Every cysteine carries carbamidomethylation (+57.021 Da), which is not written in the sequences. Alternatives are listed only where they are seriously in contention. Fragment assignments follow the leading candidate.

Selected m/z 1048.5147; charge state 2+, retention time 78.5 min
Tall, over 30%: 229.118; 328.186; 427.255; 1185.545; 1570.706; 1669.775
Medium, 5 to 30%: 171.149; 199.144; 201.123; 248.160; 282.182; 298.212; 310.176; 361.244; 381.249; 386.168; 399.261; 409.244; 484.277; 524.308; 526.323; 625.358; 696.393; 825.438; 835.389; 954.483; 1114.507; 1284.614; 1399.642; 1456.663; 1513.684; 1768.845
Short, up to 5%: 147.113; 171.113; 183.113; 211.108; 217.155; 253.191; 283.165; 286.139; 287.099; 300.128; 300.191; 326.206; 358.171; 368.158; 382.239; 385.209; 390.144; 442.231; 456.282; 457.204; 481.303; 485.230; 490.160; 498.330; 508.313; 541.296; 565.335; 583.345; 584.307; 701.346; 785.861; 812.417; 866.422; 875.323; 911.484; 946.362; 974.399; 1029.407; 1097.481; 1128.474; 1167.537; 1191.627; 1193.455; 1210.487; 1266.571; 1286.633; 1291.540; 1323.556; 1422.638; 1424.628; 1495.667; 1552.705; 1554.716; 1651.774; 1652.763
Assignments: 147.113 y1, 171.113 int VA, 171.149 int VV-28, 199.144 int VV, 201.123 a2, 211.108 b2-18, 229.118 b2, 248.160 y2, 286.139 int DVA, 287.099 int GGGD, 298.212 int VVV, 300.191 a3, 310.176 b3-18, 328.186 b3, 361.244 y3, 399.261 a4, 409.244 b4-18, 427.255 b4, 490.160 int ACEE, 498.330 a5, 508.313 b5-18, 524.308 y4, 526.323 b5, 565.335 b6-18, 583.345 b6, 625.358 y5, 696.393 y6, 785.861 y15^2+, 812.417 b9, 825.438 y7, 835.389 y16^2+, 911.484 b10, 954.483 y8, 1097.481 y9-17, 1114.507 y9, 1167.537 y10-18, 1185.545 y10, 1284.614 y11, 1399.642 y12, 1456.663 y13, 1495.667 y14-18, 1513.684 y14, 1552.705 y15-18, 1554.716 b16-18, 1570.706 y15, 1651.774 y16-18, 1669.775 y16, 1768.845 y17
Proposed peptides:
- EVVVVGGGDVACEEATYLTK, probability 0.99
Formula: C90H146N22O33S
Theoretical neutral mass: 2095.0143 Da
Precursor mass error: +0.2 ppm
Protein's organism: Giardia intestinalis
Neutral mass: 2095.015 Da

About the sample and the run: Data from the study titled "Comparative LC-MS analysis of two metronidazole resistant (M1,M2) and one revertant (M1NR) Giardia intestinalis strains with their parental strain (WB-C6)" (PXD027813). Species of origin: Giardia lamblia ATCC 50803. Proteomic comparison of two UV-mutagenesis-derived, in vitro selected metronidazole-resistant Giardia intestinalis lines (M1, M2) and a spontaneous sensitive revertant (M1NR) with their parental line WB-C6, to find changes underlying metronidazole resistance. Four replicates per line were grown without metronidazole; M1 was also grown with 20 µM metronidazole. Experimental condition: material: trophozoite cells; medium: TYI-S-33; strain: WB-C6; genotype: parental, metronidazole sensitive. Proteolysis was carried out with trypsin. Tandem mass spectra were obtained on Q Exactive Plus by means of HCD fragmentation.